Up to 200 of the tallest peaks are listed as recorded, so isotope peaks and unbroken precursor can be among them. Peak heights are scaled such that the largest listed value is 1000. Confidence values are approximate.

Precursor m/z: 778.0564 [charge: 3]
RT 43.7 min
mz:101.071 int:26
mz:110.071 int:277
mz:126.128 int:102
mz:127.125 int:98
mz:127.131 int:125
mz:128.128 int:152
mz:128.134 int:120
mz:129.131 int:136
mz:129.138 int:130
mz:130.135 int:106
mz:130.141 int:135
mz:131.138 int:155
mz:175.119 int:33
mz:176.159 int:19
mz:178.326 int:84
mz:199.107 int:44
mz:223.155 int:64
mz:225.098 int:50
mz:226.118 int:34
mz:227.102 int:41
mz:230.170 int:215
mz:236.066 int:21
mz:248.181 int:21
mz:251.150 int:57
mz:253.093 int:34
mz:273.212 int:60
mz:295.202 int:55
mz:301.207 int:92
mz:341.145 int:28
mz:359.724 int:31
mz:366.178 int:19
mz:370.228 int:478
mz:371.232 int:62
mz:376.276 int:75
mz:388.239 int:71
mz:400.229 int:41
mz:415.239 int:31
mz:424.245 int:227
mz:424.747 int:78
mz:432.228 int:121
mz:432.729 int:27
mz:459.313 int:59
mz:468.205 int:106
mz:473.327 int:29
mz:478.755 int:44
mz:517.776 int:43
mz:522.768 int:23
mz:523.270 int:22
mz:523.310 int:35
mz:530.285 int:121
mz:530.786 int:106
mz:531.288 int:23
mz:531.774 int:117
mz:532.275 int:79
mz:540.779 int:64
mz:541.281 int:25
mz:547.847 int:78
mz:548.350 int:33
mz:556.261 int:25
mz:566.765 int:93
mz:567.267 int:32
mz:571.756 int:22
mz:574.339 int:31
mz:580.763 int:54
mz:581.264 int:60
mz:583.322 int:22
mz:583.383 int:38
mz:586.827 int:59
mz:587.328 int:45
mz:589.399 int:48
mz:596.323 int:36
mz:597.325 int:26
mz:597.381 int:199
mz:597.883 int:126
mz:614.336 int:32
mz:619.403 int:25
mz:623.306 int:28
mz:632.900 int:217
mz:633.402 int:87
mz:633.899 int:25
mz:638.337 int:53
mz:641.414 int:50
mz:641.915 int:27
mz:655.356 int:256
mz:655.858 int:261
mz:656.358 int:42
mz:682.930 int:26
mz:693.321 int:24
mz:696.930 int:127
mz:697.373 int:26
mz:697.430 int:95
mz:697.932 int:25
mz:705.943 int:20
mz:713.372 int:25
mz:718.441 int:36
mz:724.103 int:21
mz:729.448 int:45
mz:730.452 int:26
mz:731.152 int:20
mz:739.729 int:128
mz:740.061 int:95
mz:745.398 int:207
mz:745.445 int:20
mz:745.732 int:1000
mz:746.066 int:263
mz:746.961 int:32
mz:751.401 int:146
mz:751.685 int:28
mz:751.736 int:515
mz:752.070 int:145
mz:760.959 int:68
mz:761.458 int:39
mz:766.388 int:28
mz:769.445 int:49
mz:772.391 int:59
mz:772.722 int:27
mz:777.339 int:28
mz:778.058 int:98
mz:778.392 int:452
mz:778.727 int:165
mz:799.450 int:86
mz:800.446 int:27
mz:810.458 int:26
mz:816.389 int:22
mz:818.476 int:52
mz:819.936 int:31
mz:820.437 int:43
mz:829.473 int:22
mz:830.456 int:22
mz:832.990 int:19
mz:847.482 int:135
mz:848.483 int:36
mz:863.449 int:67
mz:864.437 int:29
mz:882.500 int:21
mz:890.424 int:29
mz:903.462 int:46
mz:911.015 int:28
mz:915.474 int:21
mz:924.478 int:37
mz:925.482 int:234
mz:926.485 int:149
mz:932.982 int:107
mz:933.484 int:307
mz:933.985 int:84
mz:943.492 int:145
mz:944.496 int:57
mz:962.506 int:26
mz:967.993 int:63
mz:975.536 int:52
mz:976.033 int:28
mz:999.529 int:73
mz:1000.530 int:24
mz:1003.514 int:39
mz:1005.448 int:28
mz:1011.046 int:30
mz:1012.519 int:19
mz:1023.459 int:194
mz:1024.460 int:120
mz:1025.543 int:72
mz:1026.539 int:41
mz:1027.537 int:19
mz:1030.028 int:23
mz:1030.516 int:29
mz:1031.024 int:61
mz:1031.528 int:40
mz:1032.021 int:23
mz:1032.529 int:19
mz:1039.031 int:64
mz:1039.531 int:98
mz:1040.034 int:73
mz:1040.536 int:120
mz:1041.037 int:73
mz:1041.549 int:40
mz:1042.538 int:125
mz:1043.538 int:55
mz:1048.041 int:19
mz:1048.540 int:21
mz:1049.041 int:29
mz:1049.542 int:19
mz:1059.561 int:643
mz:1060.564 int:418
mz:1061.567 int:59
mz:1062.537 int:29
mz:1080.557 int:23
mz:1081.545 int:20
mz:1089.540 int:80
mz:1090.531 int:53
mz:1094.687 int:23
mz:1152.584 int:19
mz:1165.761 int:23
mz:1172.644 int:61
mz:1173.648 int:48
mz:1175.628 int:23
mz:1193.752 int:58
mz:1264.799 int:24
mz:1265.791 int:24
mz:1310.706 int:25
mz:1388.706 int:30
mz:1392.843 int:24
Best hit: (tmt)-AS(ph)PETLDHLPDEEK(tmt)GR
Confidence: near certain, 99%
Monoisotopic mass: 2331.1514 Da; Mass error: -1.7 ppm; Cleavages seen: 11 of 15; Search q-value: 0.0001; Protein match: Ubiquitin carboxyl-terminal hydrolase 2 (Usp2, O88623); Neutral mass: 2331.147 Da
Fragment matches: 110.071 -> immonium H; 126.128 -> reporter ion; 127.125 -> reporter ion; 127.131 -> reporter ion; 128.128 -> reporter ion; 128.134 -> reporter ion; 129.131 -> reporter ion; 129.138 -> reporter ion; 130.135 -> reporter ion; 130.141 -> reporter ion; 131.138 -> reporter ion; 175.119 -> y1; 230.170 -> cleaved tag; 273.212 -> a1; 295.202 -> y3^2; 301.207 -> b1; 359.724 -> y4^2; 366.178 -> int(LDH); 370.228 -> b2-H3PO4; 371.232 -> b2-H3PO4 M+1; 415.239 -> y5-H2O^2; 424.245 -> y5^2; 424.747 -> y5^2 M+1; 468.205 -> b2; 530.285 -> y7^2; 530.786 -> y7^2 M+1; 531.288 -> y7^2 M+2; 531.774 -> b8-H3PO4^2; 532.275 -> b8-H3PO4^2 M+1; 556.261 -> int(PETLD); 571.756 -> b8-H2O^2; 580.763 -> b8^2; 581.264 -> b8^2 M+1; 586.827 -> y8^2; 587.328 -> y8^2 M+1; 589.399 -> y3; 596.323 -> b4-H3PO4; 597.325 -> b4-H3PO4 M+1; 655.356 -> y9^2; 655.858 -> y9^2 M+1; 656.358 -> y9^2 M+2; 693.321 -> int(PETLDH); 697.373 -> b5-H3PO4; 718.441 -> y4; 745.398 -> p-H3PO4^3; 778.058 -> p^3; 810.458 -> b6-H3PO4; 819.936 -> y12^2; 820.437 -> y12^2 M+1; 829.473 -> y5-H2O; 830.456 -> y5-NH3; 847.482 -> y5; 848.483 -> y5 M+1; 890.424 -> b6-H2O; 924.478 -> y14-NH3^2; 925.482 -> b7-H3PO4; 926.485 -> b7-H3PO4 M+1; 932.982 -> y14^2; 962.506 -> y6; 1005.448 -> b7-H2O; 1023.459 -> b7; 1024.460 -> b7 M+1; 1042.538 -> y7-NH3; 1043.538 -> y7-NH3 M+1; 1059.561 -> y7; 1060.564 -> y7 M+1; 1061.567 -> y7 M+2; 1062.537 -> b8-H3PO4; 1172.644 -> y8; 1173.648 -> y8 M+1; 1175.628 -> b9-H3PO4

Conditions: The sample was prepared from Mus musculus. Conditions of this sample: strain: C57BL/6J; material: quadriceps muscle; extract: TiO2 phosphopeptide enrichment (acetyl-lysine flow-through); sex: male; mixed groups: young, aged, aged + Corylin, pooled reference. For digestion, trypsin was used. MS used: Orbitrap Fusion Lumos.